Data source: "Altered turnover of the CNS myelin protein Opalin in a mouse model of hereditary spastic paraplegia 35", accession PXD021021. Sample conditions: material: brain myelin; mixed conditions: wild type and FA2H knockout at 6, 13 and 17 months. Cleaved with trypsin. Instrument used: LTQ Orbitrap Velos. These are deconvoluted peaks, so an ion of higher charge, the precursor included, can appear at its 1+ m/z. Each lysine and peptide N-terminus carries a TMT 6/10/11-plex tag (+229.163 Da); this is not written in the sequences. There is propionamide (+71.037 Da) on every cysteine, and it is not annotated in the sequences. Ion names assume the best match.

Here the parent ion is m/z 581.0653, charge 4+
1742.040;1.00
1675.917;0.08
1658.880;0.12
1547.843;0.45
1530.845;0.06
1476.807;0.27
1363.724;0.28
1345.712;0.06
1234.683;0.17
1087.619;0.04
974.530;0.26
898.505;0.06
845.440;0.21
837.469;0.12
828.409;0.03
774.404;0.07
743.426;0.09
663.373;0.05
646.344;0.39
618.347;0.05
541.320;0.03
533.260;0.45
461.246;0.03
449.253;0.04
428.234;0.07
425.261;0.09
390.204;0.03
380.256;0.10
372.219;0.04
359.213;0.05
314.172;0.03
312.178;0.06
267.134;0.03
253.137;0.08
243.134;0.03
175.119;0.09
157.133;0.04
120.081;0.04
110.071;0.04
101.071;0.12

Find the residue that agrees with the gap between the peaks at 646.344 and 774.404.
That is a gap of 128.060, so it matches glutamine (Q) (residue mass 128.059).

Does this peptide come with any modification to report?
None to report.

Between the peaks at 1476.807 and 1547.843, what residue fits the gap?
The step is 71.036; alanine (A) has residue mass 71.037 and matches it.

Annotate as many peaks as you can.
175.119  y1 +R
312.178  y2 +H
425.261  y3 +I
837.469  y7
974.530  y8 +H
1087.619  y9 +L
1234.683  y10 +F
1363.724  y11 +E
1476.807  y12 +L
1547.843  y13 +A
1675.917  y14 +Q
359.213  b1 +E
533.260  b2 +C
646.344  b3 +L
774.404  b4 +Q
845.440  b5 +A
1345.712  y11-H2O
1658.880  y14-NH3
828.409  b5-NH3
618.347  a3
243.134  internal LE
314.172  internal ALE
390.204  internal LEF
101.071  imm. Q
110.071  imm. H
120.081  imm. F

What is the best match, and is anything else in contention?
ECLQALEFLHANQVIHR 99%

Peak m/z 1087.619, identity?
Peak m/z 1087.619 -> y9: the last 9 residues (LHANQVIHR), charge 1+.

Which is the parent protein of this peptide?
Serine/threonine-protein kinase PAK 2 (Pak2, Q8CIN4), residues 351 to 367.

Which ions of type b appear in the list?
b1, b2, b3, b4 and b5.